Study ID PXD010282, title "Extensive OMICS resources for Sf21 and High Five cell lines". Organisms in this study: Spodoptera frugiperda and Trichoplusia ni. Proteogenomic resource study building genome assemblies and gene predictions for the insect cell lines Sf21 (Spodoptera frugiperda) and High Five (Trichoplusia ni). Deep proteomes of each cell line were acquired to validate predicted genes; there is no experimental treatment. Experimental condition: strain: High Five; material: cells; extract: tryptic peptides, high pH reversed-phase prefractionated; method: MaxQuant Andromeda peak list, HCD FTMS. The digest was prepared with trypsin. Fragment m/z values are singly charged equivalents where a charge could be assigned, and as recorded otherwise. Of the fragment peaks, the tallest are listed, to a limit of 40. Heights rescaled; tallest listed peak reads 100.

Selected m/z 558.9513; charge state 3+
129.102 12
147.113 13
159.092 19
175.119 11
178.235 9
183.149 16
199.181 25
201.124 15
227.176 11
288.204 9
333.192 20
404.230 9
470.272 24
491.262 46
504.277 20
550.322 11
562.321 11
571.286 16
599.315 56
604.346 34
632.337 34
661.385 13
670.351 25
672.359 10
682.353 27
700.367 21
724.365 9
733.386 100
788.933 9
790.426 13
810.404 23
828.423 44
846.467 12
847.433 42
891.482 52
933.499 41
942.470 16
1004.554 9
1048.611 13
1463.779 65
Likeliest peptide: ARLEETQNELSAWK, 0.99
Modifications: none
Intensity explained: 55%
Bonds covered: 11 of 13
Precursor neutral mass: 1673.832 Da
Interpreted peaks:
* 129.102 = y1-H2O
* 147.113 = y1
* 159.092 = imm W
* 201.124 = int. LS
* 333.192 = y2
* 404.230 = y3
* 470.272 = b4
* 491.262 = y4
* 599.315 = b5
* 604.346 = y5
* 682.353 = b6-H2O
* 700.367 = b6
* 724.365 = y12²⁺
* 733.386 = y6
* 810.404 = b7-H2O
* 828.423 = b7
* 847.433 = y7
* 942.470 = b8